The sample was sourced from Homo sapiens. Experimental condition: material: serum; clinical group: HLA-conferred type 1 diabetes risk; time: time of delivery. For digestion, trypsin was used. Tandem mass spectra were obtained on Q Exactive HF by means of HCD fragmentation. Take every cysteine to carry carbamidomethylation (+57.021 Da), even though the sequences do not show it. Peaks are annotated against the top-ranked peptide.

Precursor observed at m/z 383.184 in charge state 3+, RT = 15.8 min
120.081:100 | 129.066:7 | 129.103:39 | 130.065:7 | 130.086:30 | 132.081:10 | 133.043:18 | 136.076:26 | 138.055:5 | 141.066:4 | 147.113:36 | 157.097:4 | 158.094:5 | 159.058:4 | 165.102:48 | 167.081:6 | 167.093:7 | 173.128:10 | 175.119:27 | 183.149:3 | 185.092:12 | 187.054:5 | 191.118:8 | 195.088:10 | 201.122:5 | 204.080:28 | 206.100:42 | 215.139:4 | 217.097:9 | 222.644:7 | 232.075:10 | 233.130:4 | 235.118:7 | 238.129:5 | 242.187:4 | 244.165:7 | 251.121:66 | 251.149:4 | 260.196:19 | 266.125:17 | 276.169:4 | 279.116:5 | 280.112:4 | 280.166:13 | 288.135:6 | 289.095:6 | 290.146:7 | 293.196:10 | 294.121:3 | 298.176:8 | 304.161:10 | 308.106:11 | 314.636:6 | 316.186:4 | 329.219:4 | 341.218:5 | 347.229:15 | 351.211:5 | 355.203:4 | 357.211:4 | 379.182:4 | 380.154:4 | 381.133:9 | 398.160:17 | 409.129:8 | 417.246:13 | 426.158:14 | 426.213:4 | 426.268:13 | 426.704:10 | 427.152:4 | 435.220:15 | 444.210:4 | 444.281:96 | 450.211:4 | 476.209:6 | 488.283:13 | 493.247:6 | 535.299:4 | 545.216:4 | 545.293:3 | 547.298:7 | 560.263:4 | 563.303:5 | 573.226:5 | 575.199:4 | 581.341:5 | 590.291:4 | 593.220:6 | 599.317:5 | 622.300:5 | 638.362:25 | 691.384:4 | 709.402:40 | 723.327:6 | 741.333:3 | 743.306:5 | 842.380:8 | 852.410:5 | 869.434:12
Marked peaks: 120.081 imm(F); 444.281 y4; 251.121 a2; 709.402 y7; 129.103 y1-H2O; 147.113 y1; 130.086 y1-NH3; 204.080 internal CA-CO; 638.362 y6; 260.196 y2; 133.043 imm(C(cam)); 266.125 internal AGH; 435.220 y8 2+; 347.229 y3; 426.158 internal CAGH; 426.268 y4-H2O; 280.166 internal PSL-H2O; 185.092 internal PS; 869.434 y8; 308.106 internal FC; 232.075 internal CA; 426.704 y8-NH3 2+; 173.128 internal SL-CO; 195.088 internal GH; 298.176 internal PSL; 235.118 internal HP; 167.093 internal GH-CO; 129.066 internal AG; 222.644 y4 2+; 167.081 internal PS-H2O; 289.095 internal CAG; 201.122 internal SL; 852.410 y8-NH3; 279.116 b2; 581.341 y5; 157.097 internal PS-CO; 280.112 internal FC-CO; 691.384 y7-H2O; 329.219 y3-H2O; 242.187 y2-H2O; 355.203 y7 2+; 426.213 y8-H2O 2+
Putative peptide: MFCAGHPSLK (confidence 99%)
Matched intensity: 62%
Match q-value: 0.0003
Protein match: Complement C1r subcomponent (C1R, P00736)
Residues: 637-646
Species: Homo sapiens
Precursor neutral mass: 1146.530 Da
Stretches of unproven order: M1-F2